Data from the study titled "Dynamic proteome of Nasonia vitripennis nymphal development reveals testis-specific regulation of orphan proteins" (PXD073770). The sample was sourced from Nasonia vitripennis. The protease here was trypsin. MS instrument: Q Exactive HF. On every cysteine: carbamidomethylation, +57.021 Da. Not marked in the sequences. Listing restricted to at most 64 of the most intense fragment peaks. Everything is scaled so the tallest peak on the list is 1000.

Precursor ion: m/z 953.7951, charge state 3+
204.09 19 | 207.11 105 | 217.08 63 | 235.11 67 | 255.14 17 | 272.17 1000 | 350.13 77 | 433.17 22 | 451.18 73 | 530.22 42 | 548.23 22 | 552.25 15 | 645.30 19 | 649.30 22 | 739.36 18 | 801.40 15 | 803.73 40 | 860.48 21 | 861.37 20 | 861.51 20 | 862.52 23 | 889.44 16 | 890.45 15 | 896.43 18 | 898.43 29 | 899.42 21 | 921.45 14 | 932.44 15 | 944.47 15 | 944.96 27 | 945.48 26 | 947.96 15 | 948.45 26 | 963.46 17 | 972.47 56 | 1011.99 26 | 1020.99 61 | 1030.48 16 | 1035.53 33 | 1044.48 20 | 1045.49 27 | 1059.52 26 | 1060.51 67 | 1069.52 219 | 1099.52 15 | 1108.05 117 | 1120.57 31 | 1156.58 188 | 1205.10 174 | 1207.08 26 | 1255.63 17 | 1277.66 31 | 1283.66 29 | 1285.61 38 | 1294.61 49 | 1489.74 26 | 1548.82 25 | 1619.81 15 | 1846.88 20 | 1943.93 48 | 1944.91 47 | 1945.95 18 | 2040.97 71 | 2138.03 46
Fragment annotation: [(272.17, "y2"), (1283.66, "y10"), (1548.82, "y12"), (945.48, "y15++"), (1059.52, "y17++"), (1108.05, "y18++"), (1156.58, "y19++"), (1205.10, "y20++"), (1255.63, "y21++"), (235.11, "b2"), (350.13, "b3"), (451.18, "b4"), (548.23, "b5"), (645.30, "b6"), (1294.61, "b22++"), (255.14, "y2-NH3"), (1099.52, "y18-NH3++"), (433.17, "b4-H2O"), (530.22, "b5-H2O"), (861.37, "b15-H2O++"), (1285.61, "b22-H2O++"), (207.11, "a2"), (217.08, "internal DT"), (552.25, "internal PPPME"), (649.30, "internal PPPPME")]
Assignment: SFDTPPPPMEPDHKYYETIVKDPR, probability 0.90
Modified residues: none
Formula: C130H191N31O40S
Calculated monoisotopic mass: 2858.3585 Da
Error: +1.7 ppm
Bond coverage: 10 of 23
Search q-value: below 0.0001
Protein's organism: Nasonia vitripennis
Observed mass: 2858.363 Da